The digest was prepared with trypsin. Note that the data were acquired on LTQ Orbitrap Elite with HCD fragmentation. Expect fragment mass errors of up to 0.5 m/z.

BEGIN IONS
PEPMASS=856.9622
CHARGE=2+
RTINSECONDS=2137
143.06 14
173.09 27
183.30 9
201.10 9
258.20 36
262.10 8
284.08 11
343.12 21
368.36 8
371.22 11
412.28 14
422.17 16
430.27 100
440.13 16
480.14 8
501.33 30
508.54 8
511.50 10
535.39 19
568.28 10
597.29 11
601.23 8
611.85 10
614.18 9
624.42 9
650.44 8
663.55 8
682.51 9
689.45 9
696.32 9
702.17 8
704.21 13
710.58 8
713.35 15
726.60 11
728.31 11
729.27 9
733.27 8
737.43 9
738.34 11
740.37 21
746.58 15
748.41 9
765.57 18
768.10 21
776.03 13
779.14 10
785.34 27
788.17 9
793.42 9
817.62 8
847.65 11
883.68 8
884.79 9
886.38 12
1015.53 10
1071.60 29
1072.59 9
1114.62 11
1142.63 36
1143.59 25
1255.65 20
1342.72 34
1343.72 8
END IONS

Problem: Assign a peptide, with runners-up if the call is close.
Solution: SIGISIAGQTGNLAPADK, very high

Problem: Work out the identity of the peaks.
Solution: 262.10 (y2), 430.27 (y4), 501.33 (y5), 785.34 (y8), 886.38 (y9), 1071.60 (y11), 1142.63 (y12), 1255.65 (y13), 1342.72 (y14), 201.10 (b2), 258.20 (b3), 371.22 (b4), 412.28 (y4-18), 710.58 (y7-18), 624.42 (b7-18), 173.09 (a2), 728.31 (y7 or y15^2), 1072.59 (y11 M+1), 1143.59 (y12 M+1), 1343.72 (y14 M+1)

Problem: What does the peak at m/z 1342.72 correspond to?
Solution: m/z 1342.72 is assigned as y14, that is, the last 14 residues (SIAGQTGNLAPADK), charge 1+.

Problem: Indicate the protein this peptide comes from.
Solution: Pyrimidine-nucleoside phosphorylase (Ccel_1750, B8I2V8, Ruminiclostridium cellulolyticum), residues 145 to 162.